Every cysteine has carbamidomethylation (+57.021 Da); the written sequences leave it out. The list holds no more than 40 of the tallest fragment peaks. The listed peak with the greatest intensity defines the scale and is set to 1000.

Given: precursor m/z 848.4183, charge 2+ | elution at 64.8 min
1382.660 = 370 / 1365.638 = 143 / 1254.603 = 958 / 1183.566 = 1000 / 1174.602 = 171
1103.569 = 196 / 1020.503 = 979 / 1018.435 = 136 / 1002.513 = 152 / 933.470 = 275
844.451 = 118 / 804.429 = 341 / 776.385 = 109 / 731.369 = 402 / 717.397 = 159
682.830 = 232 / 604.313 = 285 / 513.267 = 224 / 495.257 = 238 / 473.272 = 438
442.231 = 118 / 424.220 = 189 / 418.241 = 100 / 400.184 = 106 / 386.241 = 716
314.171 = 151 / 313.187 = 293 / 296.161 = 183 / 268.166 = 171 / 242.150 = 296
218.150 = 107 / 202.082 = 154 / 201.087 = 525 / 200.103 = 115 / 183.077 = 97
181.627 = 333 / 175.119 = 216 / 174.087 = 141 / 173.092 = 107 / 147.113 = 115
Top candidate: EAIQAYSESLMSPAAK
Conf.: 0.99
Modified residues: none
Precursor mass error: +2.1 ppm
Share of listed intensity explained: 78%
Backbone bonds with an ion: 13 of 15
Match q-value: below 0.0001
From protein: Scavenger receptor class B member 1 (SCARB1, Q60417)
Taxon: Cricetulus griseus
Measured neutral mass: 1694.822 Da
Stretches of unproven order: E1-A2, P13-A14
Peak labels:
1382.660 = 370 "y13" / 1365.638 = 143 "y13-NH3" / 1254.603 = 958 "y12" / 1183.566 = 1000 "y11" / 1174.602 = 171 "?"
1103.569 = 196 "?" / 1020.503 = 979 "y10" / 1018.435 = 136 "?" / 1002.513 = 152 "?" / 933.470 = 275 "y9"
844.451 = 118 "?" / 804.429 = 341 "y8" / 776.385 = 109 "?" / 731.369 = 402 "?" / 717.397 = 159 "y7"
682.830 = 232 "y13-H2O^2" / 604.313 = 285 "y6" / 513.267 = 224 "b5" / 495.257 = 238 "b5-H2O" / 473.272 = 438 "y5"
442.231 = 118 "b4" / 424.220 = 189 "b4-H2O" / 418.241 = 100 "?" / 400.184 = 106 "?" / 386.241 = 716 "y4"
314.171 = 151 "b3" / 313.187 = 293 "int(AIQ)" / 296.161 = 183 "b3-H2O" / 268.166 = 171 "?" / 242.150 = 296 "int(IQ)"
218.150 = 107 "y2" / 202.082 = 154 "?" / 201.087 = 525 "b2" / 200.103 = 115 "int(QA)" / 183.077 = 97 "b2-H2O"
181.627 = 333 "?" / 175.119 = 216 "?" / 174.087 = 141 "?" / 173.092 = 107 "a2" / 147.113 = 115 "y1"

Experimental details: The material is from Cricetulus griseus. Sample conditions: strain: CHO-K1GS (non-antibody producing); material: cell pellet; medium: CD FortiCHO with 4 mM L-glutamine; treatment: cycloheximide before harvest; dose: 100 µg/ml for 5 min; time: 96 h (exponential phase). Proteins were subjected to digestion with trypsin. Fragmentation: HCD; instrument: Orbitrap Eclipse.